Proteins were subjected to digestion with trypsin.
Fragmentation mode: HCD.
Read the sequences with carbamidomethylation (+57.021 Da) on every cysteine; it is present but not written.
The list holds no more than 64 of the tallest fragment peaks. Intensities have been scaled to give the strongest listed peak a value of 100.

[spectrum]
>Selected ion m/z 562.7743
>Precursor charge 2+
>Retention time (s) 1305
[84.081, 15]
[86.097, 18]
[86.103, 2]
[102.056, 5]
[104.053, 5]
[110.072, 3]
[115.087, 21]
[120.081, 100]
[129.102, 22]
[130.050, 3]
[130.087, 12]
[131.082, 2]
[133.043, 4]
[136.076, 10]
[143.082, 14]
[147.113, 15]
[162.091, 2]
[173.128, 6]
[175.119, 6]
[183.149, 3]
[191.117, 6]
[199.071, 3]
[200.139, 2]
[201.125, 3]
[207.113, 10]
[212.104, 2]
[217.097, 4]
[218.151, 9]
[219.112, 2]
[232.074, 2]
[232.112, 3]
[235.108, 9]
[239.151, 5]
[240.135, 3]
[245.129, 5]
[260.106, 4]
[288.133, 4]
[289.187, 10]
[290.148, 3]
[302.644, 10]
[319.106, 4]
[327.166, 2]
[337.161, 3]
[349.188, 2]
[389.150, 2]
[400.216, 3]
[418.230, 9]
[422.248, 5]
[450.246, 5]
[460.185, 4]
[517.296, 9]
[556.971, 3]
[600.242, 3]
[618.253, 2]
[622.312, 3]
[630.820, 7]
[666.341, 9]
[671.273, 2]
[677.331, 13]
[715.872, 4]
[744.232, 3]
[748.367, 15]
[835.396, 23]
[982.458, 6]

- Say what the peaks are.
  147.113 is y1 | 218.151 is y2 | 289.187 is y3 | 418.230 is y4 | 517.296 is y5 | 677.331 is y6 | 748.367 is y7 | 835.396 is y8 | 982.458 is y9 | 143.082 is b2 | 290.148 is b3 | 129.102 is y1-H2O | 130.087 is y1-NH3 | 200.139 is y2-H2O | 201.125 is y2-NH3 | 400.216 is y4-H2O | 115.087 is a2 | 191.117 is int AF-CO | 207.113 is int FS-CO | 217.097 is int FS-H2O | 219.112 is int AF | 232.074 is int AC | 232.112 is int CV-CO | 235.108 is int FS | 260.106 is int CV | 319.106 is int SAC | 389.150 is int CVE | 460.185 is int ACVE | 84.081 is imm. K-NH3 | 102.056 is imm. E | 120.081 is imm. F | 133.043 is imm. C(cam)

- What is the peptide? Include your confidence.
  AAFSACVEAAK 99%

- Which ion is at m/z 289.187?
  Peak m/z 289.187 -> y3: the last 3 residues (AAK), charge 1+.

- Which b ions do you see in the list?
  b2 and b3.

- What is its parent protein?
  Pyrroline-5-carboxylate reductase (EmuJ_000233100, A0A087W1J1), residues 269 to 279.

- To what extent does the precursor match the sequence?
  Theoretical m/z = 562.7739, thus error = +0.8 ppm.